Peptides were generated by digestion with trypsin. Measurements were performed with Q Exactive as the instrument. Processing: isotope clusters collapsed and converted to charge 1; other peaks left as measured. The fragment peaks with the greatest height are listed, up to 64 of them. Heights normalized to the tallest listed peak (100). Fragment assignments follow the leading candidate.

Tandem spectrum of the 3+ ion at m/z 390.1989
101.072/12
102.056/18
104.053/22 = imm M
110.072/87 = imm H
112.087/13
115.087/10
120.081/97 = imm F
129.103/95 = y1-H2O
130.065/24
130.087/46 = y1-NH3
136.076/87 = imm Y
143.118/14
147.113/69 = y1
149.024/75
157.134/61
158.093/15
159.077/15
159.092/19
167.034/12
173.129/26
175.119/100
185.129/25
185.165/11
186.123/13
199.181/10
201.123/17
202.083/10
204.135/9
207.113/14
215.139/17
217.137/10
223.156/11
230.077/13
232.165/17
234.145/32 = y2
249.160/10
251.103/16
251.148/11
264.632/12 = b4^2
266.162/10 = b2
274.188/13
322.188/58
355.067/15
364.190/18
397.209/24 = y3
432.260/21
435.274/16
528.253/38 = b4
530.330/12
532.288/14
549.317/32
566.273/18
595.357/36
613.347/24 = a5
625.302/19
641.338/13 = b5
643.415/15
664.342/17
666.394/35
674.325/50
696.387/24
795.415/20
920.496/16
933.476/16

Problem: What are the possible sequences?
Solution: HKFDLMYSK
Reliability: very strong, 99%

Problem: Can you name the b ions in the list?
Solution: b2, b4 and b5.

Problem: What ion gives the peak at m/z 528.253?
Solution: The peak at m/z 528.253 comes from b4, that is, the first 4 residues (HKFD), charge 1+.